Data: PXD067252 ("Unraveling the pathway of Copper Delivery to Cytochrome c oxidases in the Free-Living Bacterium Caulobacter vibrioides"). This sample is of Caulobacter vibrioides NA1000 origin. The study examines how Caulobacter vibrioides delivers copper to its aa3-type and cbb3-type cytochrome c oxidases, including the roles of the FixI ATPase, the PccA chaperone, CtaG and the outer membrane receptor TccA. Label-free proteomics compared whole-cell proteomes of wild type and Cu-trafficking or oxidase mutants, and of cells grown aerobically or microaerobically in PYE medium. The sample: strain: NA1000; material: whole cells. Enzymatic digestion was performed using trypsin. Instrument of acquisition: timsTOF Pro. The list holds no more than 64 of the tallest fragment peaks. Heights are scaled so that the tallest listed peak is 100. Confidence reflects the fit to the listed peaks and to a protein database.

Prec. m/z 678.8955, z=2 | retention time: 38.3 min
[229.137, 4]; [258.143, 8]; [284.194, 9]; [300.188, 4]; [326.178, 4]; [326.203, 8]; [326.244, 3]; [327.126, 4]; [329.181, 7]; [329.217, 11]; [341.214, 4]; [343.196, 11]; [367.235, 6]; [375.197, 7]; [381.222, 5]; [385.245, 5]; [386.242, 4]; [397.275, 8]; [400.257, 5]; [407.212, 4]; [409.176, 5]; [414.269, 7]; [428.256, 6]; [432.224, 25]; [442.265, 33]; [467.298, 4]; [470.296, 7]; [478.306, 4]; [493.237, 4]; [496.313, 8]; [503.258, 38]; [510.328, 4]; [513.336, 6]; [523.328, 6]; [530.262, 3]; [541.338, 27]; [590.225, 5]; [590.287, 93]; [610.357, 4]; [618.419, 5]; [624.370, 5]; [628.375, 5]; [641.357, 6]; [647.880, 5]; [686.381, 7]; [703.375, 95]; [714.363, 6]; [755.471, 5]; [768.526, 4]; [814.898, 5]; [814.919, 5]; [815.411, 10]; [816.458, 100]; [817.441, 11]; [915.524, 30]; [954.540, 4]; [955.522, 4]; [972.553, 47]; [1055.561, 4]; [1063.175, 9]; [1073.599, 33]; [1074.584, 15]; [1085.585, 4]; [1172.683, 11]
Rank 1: AIVTGVLLSAGEAR
Match confidence: very high
Runners-up: none
Share of listed intensity explained: 72% | Cleavages seen: 10 of 13 | From protein: histidine kinase (CCNA_01846, A0A0H3C988) | Protein positions: 282-295 | Species: Caulobacter vibrioides | Order not fixed by the main ion series: A1-I2, E12-R14
Labelled peaks: 375.197: y_3; 432.224: y_4; 503.258: y_5; 590.287: y_6; 703.375: y_7; 816.458: y_8; 915.524: y_9; 972.553: y_10; 1073.599: y_11; 1172.683: y_12; 284.194: b_3; 385.245: b_4; 442.265: b_5; 541.338: b_6; 954.540: y_10-H2O; 955.522: y_10-NH3; 367.235: b_4-H2O; 523.328: b_6-H2O; 414.269: a_5; 513.336: a_6; 258.143: VTG internal; 326.244: VLL internal; 329.181: LSAG internal